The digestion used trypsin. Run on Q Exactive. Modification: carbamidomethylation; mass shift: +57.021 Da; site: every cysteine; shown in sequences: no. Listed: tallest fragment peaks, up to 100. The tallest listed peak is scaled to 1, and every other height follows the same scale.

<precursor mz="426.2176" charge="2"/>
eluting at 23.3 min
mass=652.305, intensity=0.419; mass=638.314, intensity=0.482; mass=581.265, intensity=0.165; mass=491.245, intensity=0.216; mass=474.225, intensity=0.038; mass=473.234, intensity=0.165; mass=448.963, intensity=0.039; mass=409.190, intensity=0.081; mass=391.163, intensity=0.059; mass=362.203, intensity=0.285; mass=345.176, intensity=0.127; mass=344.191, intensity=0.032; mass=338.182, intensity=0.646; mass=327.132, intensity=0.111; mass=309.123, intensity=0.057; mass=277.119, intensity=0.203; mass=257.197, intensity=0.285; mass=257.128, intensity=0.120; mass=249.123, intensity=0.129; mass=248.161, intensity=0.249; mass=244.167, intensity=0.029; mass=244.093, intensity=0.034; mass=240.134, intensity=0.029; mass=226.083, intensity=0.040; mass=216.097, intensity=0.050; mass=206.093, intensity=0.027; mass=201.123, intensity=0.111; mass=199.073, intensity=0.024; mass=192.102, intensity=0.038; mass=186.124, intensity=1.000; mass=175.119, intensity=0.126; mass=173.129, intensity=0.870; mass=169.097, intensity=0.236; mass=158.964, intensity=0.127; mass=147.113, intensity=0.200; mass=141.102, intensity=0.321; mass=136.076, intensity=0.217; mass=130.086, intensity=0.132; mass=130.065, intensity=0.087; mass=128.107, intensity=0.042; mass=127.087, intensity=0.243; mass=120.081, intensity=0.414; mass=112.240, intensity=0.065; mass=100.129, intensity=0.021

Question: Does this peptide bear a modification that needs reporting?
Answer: No, there is none to report.

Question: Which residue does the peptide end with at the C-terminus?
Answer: Lysine, symbol K.

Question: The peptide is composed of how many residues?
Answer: Number of residues: 7.

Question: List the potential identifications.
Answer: NVFENTK
Confidence: very high

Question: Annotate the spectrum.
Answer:
147.113,y1
248.161,y2
362.203,y3
491.245,y4
638.314,y5
130.086,y1-NH3
344.191,y3-H2O
345.176,y3-NH3
473.234,y4-H2O
186.124,a2
391.163,internal FEN
120.081,imm(F)

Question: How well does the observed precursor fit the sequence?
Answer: With a calculated m/z of 426.2165, the error comes to +2.5 ppm.

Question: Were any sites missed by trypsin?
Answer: Zero.

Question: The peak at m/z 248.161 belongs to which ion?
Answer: Peak at m/z 248.161, assigned y2: the last 2 residues (TK), charge 1+.

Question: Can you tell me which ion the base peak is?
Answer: Ion: a2. m/z: 186.124. Corresponds to the first 2 residues (NV), charge 1+, minus CO.